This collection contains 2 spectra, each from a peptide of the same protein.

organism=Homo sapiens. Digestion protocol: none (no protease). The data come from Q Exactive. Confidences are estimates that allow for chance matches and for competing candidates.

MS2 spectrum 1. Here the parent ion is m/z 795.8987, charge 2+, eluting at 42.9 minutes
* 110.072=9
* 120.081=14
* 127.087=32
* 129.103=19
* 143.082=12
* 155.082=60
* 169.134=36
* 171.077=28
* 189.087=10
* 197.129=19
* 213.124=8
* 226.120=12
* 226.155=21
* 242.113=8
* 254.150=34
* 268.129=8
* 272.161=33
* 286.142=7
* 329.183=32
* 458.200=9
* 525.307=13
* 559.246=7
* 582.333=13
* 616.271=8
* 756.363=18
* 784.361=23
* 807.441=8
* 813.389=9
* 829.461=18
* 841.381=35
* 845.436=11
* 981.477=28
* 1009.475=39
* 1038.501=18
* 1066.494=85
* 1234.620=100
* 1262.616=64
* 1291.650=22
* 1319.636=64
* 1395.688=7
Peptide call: DRGETGPAGPAGPVGPVG
Reliability: confident, 99%
Other possibilities: none
Annotation: 272.161 y3, 329.183 y4, 525.307 y6, 807.441 y10, 458.200 b4, 559.246 b5, 616.271 b6, 784.361 b8, 841.381 b9, 1009.475 b11, 1066.494 b12, 1262.616 b14, 1319.636 b15, 254.150 y3-H2O, 756.363 a8, 813.389 a9, 981.477 a11, 1038.501 a12, 1234.620 a14, 1291.650 a15, 127.087 internal GP-CO, 155.082 internal GP, 169.134 internal PV-CO, 197.129 internal PV, 226.120 internal GPA

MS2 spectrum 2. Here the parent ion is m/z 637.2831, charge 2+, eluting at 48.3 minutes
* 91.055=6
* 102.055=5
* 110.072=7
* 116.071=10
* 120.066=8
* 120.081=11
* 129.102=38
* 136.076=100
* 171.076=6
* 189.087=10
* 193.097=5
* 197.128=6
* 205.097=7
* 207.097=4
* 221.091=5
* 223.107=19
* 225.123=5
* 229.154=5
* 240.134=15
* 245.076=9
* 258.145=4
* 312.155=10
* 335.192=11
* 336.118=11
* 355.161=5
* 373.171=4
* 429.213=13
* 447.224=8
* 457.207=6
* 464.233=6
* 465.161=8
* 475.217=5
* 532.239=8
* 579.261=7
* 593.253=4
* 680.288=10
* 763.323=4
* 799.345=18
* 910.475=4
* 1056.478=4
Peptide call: (-17.03)-QLSYGYDEKST
Reliability: confident, 99%
Other possibilities: none
Annotation: 120.066 y1, 207.097 y2, 335.192 y3, 464.233 y4, 579.261 y5, 799.345 y7, 225.123 b2, 312.155 b3, 475.217 b4, 532.239 b5, 102.055 y1-H2O, 189.087 y2-H2O, 457.207 b4-H2O, 197.128 a2, 447.224 a4, 193.097 internal YG-CO, 221.091 internal YG, 240.134 internal EK-H2O, 245.076 internal DE, 258.145 internal EK, 336.118 internal GYD, 355.161 internal DEK-H2O, 373.171 internal DEK, 465.161 internal GYDE, 136.076 Imm-Y

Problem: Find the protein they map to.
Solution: Collagen alpha-1(I) chain (COL1A1, P02452).

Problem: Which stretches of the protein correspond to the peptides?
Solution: QLSYGYDEKST (162-172), DRGETGPAGPAGPVGPVG (1065-1082).

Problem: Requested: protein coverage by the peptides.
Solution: 29 of 1464 residues; coverage 2%.